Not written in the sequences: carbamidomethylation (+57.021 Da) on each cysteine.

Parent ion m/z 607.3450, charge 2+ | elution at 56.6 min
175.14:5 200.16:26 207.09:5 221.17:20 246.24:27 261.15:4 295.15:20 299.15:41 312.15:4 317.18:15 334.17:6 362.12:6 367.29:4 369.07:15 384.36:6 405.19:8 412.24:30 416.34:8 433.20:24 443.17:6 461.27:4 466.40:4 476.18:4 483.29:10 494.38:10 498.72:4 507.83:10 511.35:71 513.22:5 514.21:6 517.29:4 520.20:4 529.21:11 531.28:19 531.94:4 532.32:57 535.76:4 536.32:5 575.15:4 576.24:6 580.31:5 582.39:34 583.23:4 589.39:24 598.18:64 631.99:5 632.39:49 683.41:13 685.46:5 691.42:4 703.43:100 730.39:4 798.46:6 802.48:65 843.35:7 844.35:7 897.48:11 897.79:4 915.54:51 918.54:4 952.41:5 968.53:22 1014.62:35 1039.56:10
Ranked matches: {"AQVLVATDVAAR": 0.99}
Elemental formula: C52H92N16O17
Calculated mass: 1212.6826 Da
Mass error: -5.9 ppm
Matched intensity: 71%
Backbone bonds with an ion: 10 of 11
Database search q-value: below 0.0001
From protein: RNA helicase (AB1Y20_017704, A0AB34JP82)
Location: 409-420
Species: Prymnesium parvum
Fragment assignments: 175.14: y1 | 200.16: b2 | 246.24: y2 | 299.15: b3 | 317.18: y3 | 384.36: a4 | 412.24: b4 | 416.34: y4 | 483.29: a5 | 494.38: b5-NH3 | 507.83: y10++ | 511.35: b5 | 513.22: y5-H2O | 514.21: y5-NH3 | 531.28: y5 | 582.39: b6 | 583.23: b6 13C | 598.18: precursor-H2O++ | 632.39: y6 | 683.41: b7 | 685.46: y7-H2O | 703.43: y7 | 798.46: b8 | 802.48: y8 | 897.48: b9 | 915.54: y9 | 968.53: b10 | 1014.62: y10 | 1039.56: b11

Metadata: The sample is from Prymnesium parvum. Sample conditions: strain: 12B1; material: lyophilized cell pellet; extract: tryptic peptides (urea/SDS lysate). Enzymatic digestion was performed using trypsin. The spectra come from Orbitrap Fusion, and fragmentation was by CID. Fragment tolerance: 0.5 m/z.